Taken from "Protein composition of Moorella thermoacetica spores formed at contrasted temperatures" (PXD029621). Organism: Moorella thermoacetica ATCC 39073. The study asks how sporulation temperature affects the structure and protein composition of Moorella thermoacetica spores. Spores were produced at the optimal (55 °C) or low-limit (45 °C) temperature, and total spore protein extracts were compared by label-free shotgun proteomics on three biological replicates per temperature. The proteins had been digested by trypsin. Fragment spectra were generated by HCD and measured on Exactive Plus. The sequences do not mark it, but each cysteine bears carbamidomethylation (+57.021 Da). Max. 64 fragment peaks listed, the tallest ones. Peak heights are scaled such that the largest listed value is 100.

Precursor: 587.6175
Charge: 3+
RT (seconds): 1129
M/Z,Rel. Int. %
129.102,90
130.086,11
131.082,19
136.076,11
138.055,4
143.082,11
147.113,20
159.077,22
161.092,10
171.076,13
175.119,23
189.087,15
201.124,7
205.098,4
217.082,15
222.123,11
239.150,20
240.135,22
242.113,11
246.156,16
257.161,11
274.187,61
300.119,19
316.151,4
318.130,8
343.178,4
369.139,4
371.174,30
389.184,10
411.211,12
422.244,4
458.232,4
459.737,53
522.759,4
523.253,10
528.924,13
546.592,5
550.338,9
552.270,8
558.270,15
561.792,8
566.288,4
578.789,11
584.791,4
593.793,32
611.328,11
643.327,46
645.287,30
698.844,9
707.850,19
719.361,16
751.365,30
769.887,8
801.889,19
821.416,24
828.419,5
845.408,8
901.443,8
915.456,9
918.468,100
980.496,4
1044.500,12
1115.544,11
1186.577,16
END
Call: ASTSEVAAESYDKM[Oxidation]KK
Estimated confidence: 0.99
Mods: oxidation on M14 | Molecular formula: C73H121N19O29S | Monoisotopic mass: 1759.8298 Da | Precursor mass error: +0.5 ppm | Explained intensity: 47% | Cleavages seen: 12 of 15 | Residues whose order the peaks leave open: S10-D12, M14-K15
Fragment assignments: 129.102: y1-H2O+, 130.086: y1-NH3+, 131.082: a2+, 136.076: Y immonium, 147.113: y1+, 159.077: b2+, 242.113: b3-H2O+, 300.119: int TSE-H2O, 316.151: int SEV, 318.130: int TSE, 422.244: y3+, 458.232: y7++, 522.759: y8++, 550.338: y4+, 558.270: y9++, 561.792: y10-CH4SO++, 566.288: p-CH4SO+++, 584.791: y10-H2O++, 593.793: y10++, 611.328: y11-CH4SO++, 643.327: y11++, 698.844: y12-H2O++, 707.850: y12++, 719.361: y13-CH4SO++, 751.365: y13++, 769.887: y14-CH4SO++, 801.889: y14++, 845.408: y15++, 915.456: y7+, 1044.500: y8+, 1115.544: y9+, 1186.577: y10+